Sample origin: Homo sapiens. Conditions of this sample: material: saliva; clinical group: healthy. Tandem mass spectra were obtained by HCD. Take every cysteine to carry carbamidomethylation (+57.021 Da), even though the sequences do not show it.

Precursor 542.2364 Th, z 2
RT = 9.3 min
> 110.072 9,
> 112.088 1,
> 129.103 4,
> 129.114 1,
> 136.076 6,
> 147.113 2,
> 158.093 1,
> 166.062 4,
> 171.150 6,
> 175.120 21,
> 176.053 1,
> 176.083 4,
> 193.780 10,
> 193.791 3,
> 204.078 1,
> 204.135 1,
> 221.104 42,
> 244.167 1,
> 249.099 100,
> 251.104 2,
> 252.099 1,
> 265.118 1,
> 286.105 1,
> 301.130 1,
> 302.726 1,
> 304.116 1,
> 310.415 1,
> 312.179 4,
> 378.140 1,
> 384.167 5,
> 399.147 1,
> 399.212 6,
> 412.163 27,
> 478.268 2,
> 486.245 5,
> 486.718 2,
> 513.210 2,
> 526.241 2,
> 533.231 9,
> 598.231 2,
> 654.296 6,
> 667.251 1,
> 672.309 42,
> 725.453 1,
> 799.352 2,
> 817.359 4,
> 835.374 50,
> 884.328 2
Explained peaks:
y(1) +R: 175.120
y(2) +H: 312.179
y(3) +S: 399.212
y(4) +S: 486.245
y(6) +EG: 672.309
y(7) +Y: 835.374
y(8)^2 +H: 486.718
b(2) +(-17.03)-QH: 249.099
b(3) +Y: 412.163
b(5) +EG: 598.231
y(1)-NH3: 158.093
y(5)-NH3: 526.241
y(6)-H2O: 654.296
y(7)-H2O: 817.359
b(6)-H2O: 667.251
b(7)-NH3^2: 378.140
a(2): 221.104
a(3): 384.167
p-H2O^2: 533.231
internal HY: 301.130
imm H: 110.072
imm R-NH3: 112.088
imm R: 129.114
imm Y: 136.076
Best candidate: (-17.03)-QHYEGSSHR (very strong)
PTMs: cyclisation to pyroglutamate on the N-terminus | Formula: C45H62N16O16 | Theoretical neutral mass: 1082.4530 Da | Matched intensity: 86% | Bonds covered: 7 of 8 | Measured neutral mass: 1082.458 Da | Residues the ladder does not order: E4-G5